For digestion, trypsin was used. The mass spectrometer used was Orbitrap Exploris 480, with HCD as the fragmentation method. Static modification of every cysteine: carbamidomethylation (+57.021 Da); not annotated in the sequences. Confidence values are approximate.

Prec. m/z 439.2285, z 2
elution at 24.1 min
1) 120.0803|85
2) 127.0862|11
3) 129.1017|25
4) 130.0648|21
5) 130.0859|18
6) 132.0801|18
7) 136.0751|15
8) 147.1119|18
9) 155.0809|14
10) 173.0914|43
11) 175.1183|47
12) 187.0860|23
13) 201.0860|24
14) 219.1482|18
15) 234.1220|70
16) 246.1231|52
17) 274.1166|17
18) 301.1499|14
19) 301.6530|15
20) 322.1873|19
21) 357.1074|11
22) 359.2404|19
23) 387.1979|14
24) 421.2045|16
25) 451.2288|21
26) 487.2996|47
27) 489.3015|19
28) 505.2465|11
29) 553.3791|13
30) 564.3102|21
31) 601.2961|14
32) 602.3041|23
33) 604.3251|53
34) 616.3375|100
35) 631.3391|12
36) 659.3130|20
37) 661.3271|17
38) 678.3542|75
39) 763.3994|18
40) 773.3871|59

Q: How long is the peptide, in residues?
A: 7 amino acid residues.

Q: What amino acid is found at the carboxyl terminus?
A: It is arginine (R).

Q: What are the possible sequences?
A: {"NFEQLAR": 0.98}

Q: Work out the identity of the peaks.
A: y1+ 175.1183; y3+ 359.2404; y4+ 487.2996; y5+ 616.3375; y6+ 763.3994; a2+ 234.1220; immonium F 120.0803

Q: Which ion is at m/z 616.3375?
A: m/z 616.3375 is y5+: the last 5 residues (EQLAR), charge 1+.

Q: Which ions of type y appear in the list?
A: y1, y3, y4, y5 and y6.

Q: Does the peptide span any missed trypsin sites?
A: No missed sites.